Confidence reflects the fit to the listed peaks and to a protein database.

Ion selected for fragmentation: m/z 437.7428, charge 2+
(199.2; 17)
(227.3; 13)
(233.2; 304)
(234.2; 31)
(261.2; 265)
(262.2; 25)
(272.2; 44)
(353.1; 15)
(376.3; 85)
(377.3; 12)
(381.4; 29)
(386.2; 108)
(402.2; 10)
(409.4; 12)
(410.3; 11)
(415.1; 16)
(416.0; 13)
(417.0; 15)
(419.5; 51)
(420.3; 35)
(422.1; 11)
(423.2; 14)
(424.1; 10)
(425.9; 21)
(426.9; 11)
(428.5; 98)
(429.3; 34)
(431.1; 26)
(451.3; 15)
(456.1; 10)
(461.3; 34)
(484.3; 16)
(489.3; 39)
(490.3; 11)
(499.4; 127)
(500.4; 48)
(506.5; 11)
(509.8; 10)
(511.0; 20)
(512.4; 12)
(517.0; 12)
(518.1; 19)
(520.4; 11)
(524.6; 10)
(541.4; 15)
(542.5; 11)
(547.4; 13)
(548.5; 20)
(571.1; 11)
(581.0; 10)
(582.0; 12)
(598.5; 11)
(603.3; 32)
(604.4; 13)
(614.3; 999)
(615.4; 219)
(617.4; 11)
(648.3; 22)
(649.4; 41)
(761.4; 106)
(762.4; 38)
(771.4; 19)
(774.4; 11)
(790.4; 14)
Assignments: 233.2 = a2, 261.2 = b2, 272.2 = y2, 376.3 = b3, 377.3 = b3 isotope, 381.4 = y6++, 386.2 = y3, 428.5 = precursor-H2O++, 461.3 = a4, 489.3 = b4, 490.3 = b4 isotope, 499.4 = y4, 500.4 = y4 isotope, 603.3 = b5, 604.4 = b5 isotope, 614.3 = y5, 615.4 = y5 isotope, 761.4 = y6, 762.4 = y6 isotope
Possible peptides:
1. LFDLNPR 85%
2. IFDINPR 15%
Mods: none; Molecular formula: C40H63N11O11; Mass error: +0.2 ppm; Bonds covered: 5 of 6

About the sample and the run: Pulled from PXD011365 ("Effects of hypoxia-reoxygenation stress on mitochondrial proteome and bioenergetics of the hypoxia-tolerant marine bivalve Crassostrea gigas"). Sampled organism(s): Magallana gigas. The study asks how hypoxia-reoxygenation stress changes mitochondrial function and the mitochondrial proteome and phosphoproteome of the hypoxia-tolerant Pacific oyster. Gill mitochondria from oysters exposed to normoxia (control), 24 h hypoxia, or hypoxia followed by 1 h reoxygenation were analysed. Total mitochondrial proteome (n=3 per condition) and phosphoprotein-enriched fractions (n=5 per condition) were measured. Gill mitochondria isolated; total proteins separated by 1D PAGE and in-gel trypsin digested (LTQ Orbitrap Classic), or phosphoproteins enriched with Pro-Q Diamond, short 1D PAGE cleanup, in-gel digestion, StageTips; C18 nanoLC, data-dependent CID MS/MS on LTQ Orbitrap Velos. The sample: material: gill mitochondria; extract: phosphoprotein-enriched mitochondrial proteins. Proteins were subjected to digestion with trypsin. Fragmentation method: CID. Fragment masses are of low resolution, good to about 0.5 m/z.